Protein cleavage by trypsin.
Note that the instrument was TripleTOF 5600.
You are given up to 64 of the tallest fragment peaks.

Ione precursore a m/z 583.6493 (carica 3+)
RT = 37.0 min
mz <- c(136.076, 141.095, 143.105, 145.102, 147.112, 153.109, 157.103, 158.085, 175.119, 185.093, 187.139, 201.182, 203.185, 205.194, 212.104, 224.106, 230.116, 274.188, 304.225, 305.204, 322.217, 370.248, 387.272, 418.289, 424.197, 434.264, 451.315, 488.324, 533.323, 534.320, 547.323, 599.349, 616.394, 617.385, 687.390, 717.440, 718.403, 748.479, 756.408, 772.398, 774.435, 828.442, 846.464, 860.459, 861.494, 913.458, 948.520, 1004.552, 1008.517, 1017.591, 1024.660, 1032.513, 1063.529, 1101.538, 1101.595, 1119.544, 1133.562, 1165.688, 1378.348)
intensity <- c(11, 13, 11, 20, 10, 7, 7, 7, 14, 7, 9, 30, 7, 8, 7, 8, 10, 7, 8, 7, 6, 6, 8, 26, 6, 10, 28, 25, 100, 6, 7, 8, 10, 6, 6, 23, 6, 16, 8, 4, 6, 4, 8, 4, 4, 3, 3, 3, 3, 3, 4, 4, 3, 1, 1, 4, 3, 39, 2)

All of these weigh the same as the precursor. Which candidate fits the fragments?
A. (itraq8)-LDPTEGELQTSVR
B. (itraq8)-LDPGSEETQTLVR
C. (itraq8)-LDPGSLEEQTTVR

B
Ion matches (b and y): 6 for A, 13 for B and 7 for C.

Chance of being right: 0.99
Annotation: y1 = 175.12; y2 = 274.19; y3-NH3 = 370.25; y3 = 387.27; b1 = 418.29; y4 = 488.32; b2 = 533.32; y5-NH3 = 599.35; b4 = 687.39; y6 = 717.44; b5-H2O = 756.41; b5 = 774.44; y7-H2O = 828.44; y7 = 846.46; b7 = 1032.51; y10-H2O = 1101.54; y10 = 1119.54; b8 = 1133.56